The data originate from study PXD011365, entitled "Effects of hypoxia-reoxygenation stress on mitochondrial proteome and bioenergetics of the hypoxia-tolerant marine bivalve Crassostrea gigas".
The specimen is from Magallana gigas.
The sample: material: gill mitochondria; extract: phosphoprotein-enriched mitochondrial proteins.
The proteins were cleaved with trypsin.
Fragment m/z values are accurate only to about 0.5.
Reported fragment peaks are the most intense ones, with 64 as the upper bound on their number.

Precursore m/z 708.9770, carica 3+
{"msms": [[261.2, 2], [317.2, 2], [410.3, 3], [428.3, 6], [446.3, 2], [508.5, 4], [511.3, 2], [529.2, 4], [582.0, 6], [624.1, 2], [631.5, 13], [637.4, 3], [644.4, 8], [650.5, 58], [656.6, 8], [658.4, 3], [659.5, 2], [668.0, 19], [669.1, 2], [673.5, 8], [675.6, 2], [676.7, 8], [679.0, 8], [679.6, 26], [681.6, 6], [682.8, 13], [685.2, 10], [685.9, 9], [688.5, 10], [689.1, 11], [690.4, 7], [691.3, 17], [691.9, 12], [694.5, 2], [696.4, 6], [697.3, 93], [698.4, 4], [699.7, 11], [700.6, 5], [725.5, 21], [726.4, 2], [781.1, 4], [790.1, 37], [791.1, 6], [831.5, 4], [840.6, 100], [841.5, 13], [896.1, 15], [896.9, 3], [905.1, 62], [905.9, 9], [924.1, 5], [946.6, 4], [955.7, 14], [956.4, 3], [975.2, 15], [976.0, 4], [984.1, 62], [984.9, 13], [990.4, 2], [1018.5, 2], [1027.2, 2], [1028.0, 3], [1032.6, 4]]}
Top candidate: ASGTETEN(deam)GDATAGENKTENK
Probability: 98%
Next best: none found
Chemical formula: C82H133N25O41; Monoisotopic mass: 2123.9091 Da; Error: +0.0 ppm; Explained intensity: 44%; Cleavages seen: 9 of 20; Species: Magallana gigas; Measured neutral mass: 2123.909 Da; Order not shown by the fragments: A1-S2, G9-D10, A11-E19, N20-K21
Identified fragments:
y2: 261.2
b4: 317.2
b5-H2O: 428.3
b5: 446.3
b6-H2O: 529.2
y11++: 582.0
y19+++: 656.6
y13++: 668.0
y14++: 725.5
y15++: 790.1
y16++: 840.6
y17-H2O++: 896.1
y17++: 905.1
y18++: 955.7
y19++: 984.1